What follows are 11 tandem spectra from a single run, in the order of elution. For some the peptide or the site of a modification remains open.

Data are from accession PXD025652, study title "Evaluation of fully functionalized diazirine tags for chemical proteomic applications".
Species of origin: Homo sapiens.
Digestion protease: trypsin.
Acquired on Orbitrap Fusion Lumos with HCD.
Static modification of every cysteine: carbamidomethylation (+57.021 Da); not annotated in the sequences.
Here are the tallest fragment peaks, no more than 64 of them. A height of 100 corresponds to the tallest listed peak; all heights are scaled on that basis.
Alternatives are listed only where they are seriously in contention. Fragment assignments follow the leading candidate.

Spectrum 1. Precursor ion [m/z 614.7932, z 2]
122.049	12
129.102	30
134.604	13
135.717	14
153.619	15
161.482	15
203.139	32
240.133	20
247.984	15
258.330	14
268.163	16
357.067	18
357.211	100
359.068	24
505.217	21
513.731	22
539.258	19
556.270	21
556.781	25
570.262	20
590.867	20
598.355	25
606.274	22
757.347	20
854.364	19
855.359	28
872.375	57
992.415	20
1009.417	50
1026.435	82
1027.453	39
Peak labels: 1027.45 is y8; 129.10 is y1-H2O
Shortlist:
  SLMVNPEM[+15.9949]YK with an M+1 precursor	0.25
  SLM[+15.9949]VNPEMYK with an M+1 precursor	0.15
  something else	0.60

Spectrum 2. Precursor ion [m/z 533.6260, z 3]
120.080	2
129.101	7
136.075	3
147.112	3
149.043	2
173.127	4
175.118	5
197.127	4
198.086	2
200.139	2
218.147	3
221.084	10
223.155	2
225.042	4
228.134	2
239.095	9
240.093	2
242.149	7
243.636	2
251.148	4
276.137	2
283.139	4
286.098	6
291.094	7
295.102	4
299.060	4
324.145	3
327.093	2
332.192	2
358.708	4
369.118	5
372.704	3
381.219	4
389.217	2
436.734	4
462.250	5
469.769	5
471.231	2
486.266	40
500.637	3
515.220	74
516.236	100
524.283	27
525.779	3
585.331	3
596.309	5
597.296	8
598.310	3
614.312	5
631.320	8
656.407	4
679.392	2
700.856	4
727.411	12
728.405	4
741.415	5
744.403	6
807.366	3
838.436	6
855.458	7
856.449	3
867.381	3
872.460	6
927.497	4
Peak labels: 486.27 is y5; 727.41 is y7; 631.32 is b5; 597.30 is y6-NH3; 129.10 is y1-H2O; 855.46 is y8; 744.40 is b6; 872.46 is b7; 838.44 is y8-NH3; 614.31 is y6; 283.14 is internal-QPG; 436.73 is b7^2+; 218.15 is y2; 147.11 is y1; 372.70 is b6^2+; 389.22 is b3; 332.19 is y3; 276.14 is b2; 200.14 is y2-H2O; 243.64 is y5^2+
Shortlist:
  M[+15.9949]KLQNLQLQPGNAK	0.99
Bonds covered: 10 of 13; Peptide ends: one end was not made by the enzyme; Residues the ladder does not order: M1-K2, Q4-N5, P10-G11

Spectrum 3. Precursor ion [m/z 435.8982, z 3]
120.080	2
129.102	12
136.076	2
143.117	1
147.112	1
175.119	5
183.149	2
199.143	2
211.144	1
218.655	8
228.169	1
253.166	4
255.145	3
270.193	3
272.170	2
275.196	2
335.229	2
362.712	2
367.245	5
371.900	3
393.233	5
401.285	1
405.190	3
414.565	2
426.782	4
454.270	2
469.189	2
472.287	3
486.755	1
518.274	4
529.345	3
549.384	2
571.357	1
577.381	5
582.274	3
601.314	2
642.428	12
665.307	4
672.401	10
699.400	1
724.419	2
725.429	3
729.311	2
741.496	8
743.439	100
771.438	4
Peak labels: 175.12 is y1; 577.38 is b5; 367.25 is b3; 253.17 is b2-NH3; 665.31 is y5-CH4SO; 270.19 is b2; 582.27 is y4; 414.57 is p-CH4SO^3+; 362.71 is b6^2+; 469.19 is y3; 724.42 is b6; 729.31 is y5; 549.38 is a5
Shortlist:
  LRPPIM[+15.9949]IM[+31.9898]MR	0.20
  LRPPIM[+15.9949]IMM[+31.9898]R	0.20
  something else	0.60

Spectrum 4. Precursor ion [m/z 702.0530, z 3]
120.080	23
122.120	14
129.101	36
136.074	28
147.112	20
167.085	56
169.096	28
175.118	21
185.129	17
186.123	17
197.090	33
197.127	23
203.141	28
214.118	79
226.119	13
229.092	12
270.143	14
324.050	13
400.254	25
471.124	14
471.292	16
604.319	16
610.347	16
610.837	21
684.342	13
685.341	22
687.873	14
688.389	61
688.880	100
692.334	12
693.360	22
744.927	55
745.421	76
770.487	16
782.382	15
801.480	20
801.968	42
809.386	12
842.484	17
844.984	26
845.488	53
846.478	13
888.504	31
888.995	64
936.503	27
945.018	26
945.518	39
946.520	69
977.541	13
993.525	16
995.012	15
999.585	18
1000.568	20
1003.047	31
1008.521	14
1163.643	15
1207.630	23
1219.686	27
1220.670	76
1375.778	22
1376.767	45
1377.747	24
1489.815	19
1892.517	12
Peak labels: 688.88 is y13^2+; 214.12 is b2; 1220.67 is y11; 745.42 is y14^2+; 889.00 is y17^2+; 845.49 is y16^2+; 1376.77 is y13; 801.97 is y15^2+; 129.10 is y1-H2O; 197.09 is b2-NH3; 1003.05 is y19^2+; 136.07 is imm(Y); 400.25 is y4; 610.84 is y11^2+; 1000.57 is y9; 147.11 is y1; 1489.82 is y14; 186.12 is a2; 770.49 is y7; 1163.64 is y10; 229.09 is internal-NN
Shortlist:
  VNNSSLIGVGYTQ[+0.9840]TLRPGVK	0.95
Bonds covered: 13 of 19; Residues the ladder does not order: G8-V9, T12-Q13, T14-R16, P17-V19

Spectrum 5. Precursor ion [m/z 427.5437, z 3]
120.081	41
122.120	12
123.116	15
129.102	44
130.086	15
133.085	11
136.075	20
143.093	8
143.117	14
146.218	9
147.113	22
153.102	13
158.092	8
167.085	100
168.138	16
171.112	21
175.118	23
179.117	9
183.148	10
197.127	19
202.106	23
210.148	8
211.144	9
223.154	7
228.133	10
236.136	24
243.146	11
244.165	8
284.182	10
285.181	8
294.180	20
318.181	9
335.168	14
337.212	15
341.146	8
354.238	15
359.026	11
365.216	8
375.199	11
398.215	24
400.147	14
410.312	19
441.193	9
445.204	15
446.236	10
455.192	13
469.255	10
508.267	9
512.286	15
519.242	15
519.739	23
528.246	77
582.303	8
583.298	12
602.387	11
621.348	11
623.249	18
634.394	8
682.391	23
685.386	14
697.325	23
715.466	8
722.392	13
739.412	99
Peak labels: 129.10 is y1-H2O; 120.08 is imm(F); 519.74 is y9^2+ isotope; 147.11 is y1; 294.18 is y2; 197.13 is y3^2+; 130.09 is y1-NH3; 519.24 is y9^2+; 243.15 is b2
Shortlist:
  KNEEAADEVFK with an M+1 precursor	0.30
  something else	0.70

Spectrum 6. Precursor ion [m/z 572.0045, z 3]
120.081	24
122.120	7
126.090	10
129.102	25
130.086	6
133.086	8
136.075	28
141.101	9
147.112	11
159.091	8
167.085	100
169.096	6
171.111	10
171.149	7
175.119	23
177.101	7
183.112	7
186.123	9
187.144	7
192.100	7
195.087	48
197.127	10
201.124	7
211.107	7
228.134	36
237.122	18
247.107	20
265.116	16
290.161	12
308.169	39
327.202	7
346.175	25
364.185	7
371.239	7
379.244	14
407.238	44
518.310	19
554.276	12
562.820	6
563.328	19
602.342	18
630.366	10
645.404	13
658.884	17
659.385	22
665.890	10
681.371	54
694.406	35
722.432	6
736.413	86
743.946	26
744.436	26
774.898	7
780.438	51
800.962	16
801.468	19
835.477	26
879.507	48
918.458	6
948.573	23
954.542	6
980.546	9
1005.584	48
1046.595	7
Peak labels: 228.13 is b2; 694.41 is y13^2+; 743.95 is y14^2+; 129.10 is y1-H2O; 659.39 is y12^2+ isotope; 801.47 is y15^2+ isotope; 602.34 is y11^2+; 658.88 is y12^2+; 800.96 is y15^2+; 147.11 is y1; 159.09 is imm(W); 327.20 is b3; 211.11 is b2-NH3; 169.10 is y2^2+; 130.09 is y1-NH3
Shortlist:
  LNVAIVRPSIVGASW[+3.9949]K	0.35
  something else	0.65

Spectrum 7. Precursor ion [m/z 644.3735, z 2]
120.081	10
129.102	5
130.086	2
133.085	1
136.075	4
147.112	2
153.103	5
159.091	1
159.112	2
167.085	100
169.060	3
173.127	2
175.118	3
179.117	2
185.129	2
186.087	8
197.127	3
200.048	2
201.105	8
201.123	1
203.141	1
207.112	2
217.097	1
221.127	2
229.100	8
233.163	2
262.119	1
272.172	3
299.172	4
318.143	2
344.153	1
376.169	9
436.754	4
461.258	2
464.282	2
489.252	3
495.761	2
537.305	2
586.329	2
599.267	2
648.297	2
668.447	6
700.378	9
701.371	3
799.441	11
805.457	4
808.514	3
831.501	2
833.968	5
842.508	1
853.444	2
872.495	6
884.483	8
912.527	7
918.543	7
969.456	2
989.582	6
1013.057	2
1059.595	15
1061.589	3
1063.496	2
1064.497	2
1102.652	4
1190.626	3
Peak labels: 186.09 is b2; 918.54 is y8; 668.45 is y6; 989.58 is y9; 299.17 is b3; 136.08 is imm(Y); 1102.65 is y10; 175.12 is y1; 169.06 is b2-NH3; 831.50 is y7
Shortlist:
  GQLASYPLALVR	0.80
  something else	0.20

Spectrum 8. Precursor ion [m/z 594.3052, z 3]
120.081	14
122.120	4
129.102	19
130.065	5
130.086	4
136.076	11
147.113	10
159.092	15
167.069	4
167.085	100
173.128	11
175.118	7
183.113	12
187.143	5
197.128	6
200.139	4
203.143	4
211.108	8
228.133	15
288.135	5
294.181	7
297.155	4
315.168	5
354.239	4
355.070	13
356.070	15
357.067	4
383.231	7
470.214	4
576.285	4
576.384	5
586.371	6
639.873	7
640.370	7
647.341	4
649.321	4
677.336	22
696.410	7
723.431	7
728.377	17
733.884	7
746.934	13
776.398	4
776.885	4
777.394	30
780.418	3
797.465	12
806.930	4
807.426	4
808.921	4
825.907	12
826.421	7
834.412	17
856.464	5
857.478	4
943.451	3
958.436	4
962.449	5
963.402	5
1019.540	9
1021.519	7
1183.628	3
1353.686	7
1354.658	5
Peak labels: 777.39 is y12^2+; 677.34 is y10^2+; 129.10 is y1-H2O; 834.41 is y13^2+; 728.38 is y5; 228.13 is b2; 159.09 is imm(W); 120.08 is imm(F); 825.91 is y13-NH3^2+; 136.08 is imm(Y); 147.11 is y1; 1019.54 is y7; 211.11 is b2-NH3; 294.18 is y2; 1353.69 is y10; 733.88 is y11^2+; 856.46 is y6; 315.17 is b3; 130.09 is y1-NH3; 200.14 is a2; 297.16 is b3-H2O
Shortlist:
  LNSIGNYYKPW[+3.9949]FFK	0.85
  something else	0.15
Bonds covered: 9 of 13; Residues the ladder does not order: G5-Y7, P10-F12

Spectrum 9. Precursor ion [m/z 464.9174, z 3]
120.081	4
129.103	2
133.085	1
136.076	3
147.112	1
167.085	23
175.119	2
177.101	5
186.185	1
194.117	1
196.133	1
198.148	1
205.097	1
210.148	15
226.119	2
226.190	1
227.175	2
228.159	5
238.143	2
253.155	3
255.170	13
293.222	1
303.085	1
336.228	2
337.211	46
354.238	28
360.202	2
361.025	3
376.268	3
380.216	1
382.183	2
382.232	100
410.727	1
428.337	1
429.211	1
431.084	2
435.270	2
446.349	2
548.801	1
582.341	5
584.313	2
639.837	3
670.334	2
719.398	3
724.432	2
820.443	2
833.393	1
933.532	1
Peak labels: 582.34 is y4; 120.08 is imm(F); 639.84 is y10-NH3^2+; 136.08 is imm(Y); 719.40 is y5; 820.44 is y6; 175.12 is y1; 435.27 is y3; 360.20 is y5^2+; 226.12 is b2; 933.53 is y7; 548.80 is y8^2+; 410.73 is y6^2+
Shortlist:
  PQAYLTHFFLR	0.90
Bonds covered: 8 of 10; Peptide ends: one end was not made by the enzyme; Residues the ladder does not order: P1-Q2, F9-L10

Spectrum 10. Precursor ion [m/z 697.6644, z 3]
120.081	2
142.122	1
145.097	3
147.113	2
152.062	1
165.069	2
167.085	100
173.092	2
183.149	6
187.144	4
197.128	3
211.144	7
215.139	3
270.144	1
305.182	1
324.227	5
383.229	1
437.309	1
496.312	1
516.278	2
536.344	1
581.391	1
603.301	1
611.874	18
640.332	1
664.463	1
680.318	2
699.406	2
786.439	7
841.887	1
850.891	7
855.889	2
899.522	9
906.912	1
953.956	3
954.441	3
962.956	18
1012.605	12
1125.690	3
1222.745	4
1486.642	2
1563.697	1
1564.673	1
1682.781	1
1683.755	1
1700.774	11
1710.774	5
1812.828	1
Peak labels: no ion series assigned
Shortlist: unassigned

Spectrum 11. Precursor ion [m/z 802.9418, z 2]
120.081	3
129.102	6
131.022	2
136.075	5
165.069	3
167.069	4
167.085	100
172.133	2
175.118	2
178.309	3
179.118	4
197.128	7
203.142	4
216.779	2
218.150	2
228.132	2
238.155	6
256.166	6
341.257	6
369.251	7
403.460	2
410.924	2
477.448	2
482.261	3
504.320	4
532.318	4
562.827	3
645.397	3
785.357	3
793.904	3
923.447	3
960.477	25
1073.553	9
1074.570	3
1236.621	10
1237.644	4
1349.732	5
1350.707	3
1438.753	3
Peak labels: 960.48 is y8; 1236.62 is y10; 1073.55 is y9; 369.25 is b3; 341.26 is a3; 238.16 is b2-H2O; 256.17 is b2; 129.10 is a1; 1349.73 is y11; 136.08 is imm(Y); 504.32 is a4; 532.32 is b4; 482.26 is y4; 120.08 is imm(F); 645.40 is b5; 218.15 is y2
Shortlist:
  [+27.9949]-KVLYLPSFFTYAK	0.45
  K[+27.9949]VLYLPSFFTYAK	0.25
  something else	0.30